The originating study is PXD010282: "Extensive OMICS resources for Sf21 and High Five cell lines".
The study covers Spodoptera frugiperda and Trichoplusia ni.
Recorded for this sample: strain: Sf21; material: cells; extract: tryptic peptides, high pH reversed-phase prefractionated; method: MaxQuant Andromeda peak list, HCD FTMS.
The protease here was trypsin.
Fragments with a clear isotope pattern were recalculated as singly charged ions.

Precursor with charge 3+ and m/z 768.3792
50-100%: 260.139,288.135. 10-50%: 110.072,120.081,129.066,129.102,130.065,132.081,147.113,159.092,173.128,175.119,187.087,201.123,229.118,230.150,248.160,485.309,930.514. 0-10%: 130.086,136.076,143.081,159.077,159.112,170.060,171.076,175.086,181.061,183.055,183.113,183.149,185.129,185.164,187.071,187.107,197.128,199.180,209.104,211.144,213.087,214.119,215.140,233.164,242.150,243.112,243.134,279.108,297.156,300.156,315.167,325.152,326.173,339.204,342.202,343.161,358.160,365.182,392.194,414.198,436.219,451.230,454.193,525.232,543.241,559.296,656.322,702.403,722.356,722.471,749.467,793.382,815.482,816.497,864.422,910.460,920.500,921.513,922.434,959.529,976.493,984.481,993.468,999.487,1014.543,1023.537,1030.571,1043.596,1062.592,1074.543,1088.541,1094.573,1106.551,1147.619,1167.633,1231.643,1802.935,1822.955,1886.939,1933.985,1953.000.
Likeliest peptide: TWEGGVEALEHALLM(diox)ESAVTK, probability 40%
Observed mass: 2302.116 Da
Fragment assignments: 147.113 = y1+, 248.160 = y2+, 910.460 = y8+, 1023.537 = y9+, 1094.573 = y10+, 1231.643 = y11+, 1886.939 = y18+, 288.135 = b2+, 129.102 = y1-H2O+, 130.086 = y1-NH3+, 230.150 = y2-H2O+, 201.123 = y4-NH3++, 999.487 = y19-H2O++, 260.139 = a2+, 214.119 = internal GGV, 300.156 = internal VEA, 343.161 = internal EGGV, 451.230 = internal ALEH, 110.072 = Imm-H, 159.092 = Imm-W